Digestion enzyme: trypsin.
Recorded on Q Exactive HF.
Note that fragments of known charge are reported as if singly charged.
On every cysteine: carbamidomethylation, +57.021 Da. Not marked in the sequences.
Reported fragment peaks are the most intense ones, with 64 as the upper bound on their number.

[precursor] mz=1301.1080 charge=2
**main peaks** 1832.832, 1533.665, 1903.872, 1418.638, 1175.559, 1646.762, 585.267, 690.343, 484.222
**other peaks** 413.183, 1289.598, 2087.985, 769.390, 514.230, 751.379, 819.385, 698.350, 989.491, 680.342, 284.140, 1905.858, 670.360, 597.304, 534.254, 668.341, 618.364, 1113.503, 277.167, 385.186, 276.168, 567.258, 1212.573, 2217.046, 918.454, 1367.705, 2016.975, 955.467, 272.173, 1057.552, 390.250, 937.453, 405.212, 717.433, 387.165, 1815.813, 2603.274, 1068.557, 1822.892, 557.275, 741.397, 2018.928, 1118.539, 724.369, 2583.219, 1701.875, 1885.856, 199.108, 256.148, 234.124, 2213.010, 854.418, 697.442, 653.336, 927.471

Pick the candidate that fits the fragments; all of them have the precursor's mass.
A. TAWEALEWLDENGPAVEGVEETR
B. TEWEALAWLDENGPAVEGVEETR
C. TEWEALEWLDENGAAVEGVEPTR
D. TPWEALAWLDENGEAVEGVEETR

D, namely TPWEALAWLDENGEAVEGVEETR.

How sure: 0.99
Ion assignments: 276.168 [y(2)], 405.212 [y(3)], 534.254 [y(4)], 690.343 [y(6)], 819.385 [y(7)], 918.454 [y(8)], 989.491 [y(9)], 1118.539 [y(10)], 1175.559 [y(11)], 1289.598 [y(12)], 1418.638 [y(13)], 1533.665 [y(14)], 1646.762 [y(15)], 1832.832 [y(16)], 1903.872 [y(17)], 2016.975 [y(18)], 2087.985 [y(19)], 2217.046 [y(20)], 199.108 [b(2)], 385.186 [b(3)], 514.230 [b(4)], 585.267 [b(5)], 698.350 [b(6)], 769.390 [b(7)], 955.467 [b(8)], 1068.557 [b(9)], 1815.813 [y(16)-17], 1885.856 [y(17)-18], 567.258 [b(5)-18], 680.342 [b(6)-18], 751.379 [b(7)-18], 937.453 [b(8)-18], 557.275 [a(5)], 670.360 [a(6)], 741.397 [a(7)], 927.471 [a(8)], 284.140 [int(PW)], 387.165 [int(WEA)], 413.183 [int(PWE)], 484.222 [int(PWEA)], 597.304 [int(PWEAL)], 668.341 [int(PWEALA)]